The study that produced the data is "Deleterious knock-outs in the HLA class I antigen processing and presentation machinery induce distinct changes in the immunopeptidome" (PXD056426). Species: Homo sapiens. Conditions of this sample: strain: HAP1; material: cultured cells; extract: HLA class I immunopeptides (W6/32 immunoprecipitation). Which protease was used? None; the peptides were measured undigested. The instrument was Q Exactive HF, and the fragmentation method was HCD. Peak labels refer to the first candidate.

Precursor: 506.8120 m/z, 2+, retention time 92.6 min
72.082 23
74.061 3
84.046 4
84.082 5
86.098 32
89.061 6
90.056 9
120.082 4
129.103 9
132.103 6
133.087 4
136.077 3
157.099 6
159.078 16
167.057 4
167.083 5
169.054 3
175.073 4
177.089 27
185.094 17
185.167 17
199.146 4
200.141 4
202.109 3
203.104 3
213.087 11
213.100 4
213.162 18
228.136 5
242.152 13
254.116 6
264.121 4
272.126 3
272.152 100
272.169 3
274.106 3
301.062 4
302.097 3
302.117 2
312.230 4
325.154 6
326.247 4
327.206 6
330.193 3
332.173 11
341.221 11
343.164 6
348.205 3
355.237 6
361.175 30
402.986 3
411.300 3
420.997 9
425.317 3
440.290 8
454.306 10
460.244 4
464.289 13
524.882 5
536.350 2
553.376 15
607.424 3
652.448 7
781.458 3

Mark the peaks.
72.082 V immonium; 84.046 Q-NH3 immonium; 86.098 L/I immonium; 90.056 y1; 159.078 y2-H2O; 177.089 y2; 185.167 a2; 213.162 b2; 254.116 int. PSS-H2O; 264.121 y3; 272.126 int. PSS; 326.247 b3; 327.206 int. QVV; 341.221 int. LQV; 343.164 y4-H2O; 355.237 int. LLQ; 361.175 y4; 440.290 int. LQVV; 454.306 b4; 460.244 y5; 536.350 b5-NH3; 553.376 b5; 652.448 b6

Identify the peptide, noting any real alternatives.
1. VLLQVVPSSA (very high, 99%)

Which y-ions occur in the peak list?
y1, y2, y3, y4 and y5.

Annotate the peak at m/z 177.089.
m/z 177.089 is identified as y2, representing the last 2 residues (SA), charge 1+.

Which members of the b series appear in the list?
b2, b3, b4, b5 and b6.

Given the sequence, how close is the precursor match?
The theoretical value, m/z 506.8055, yields a relative error of +12.8 ppm.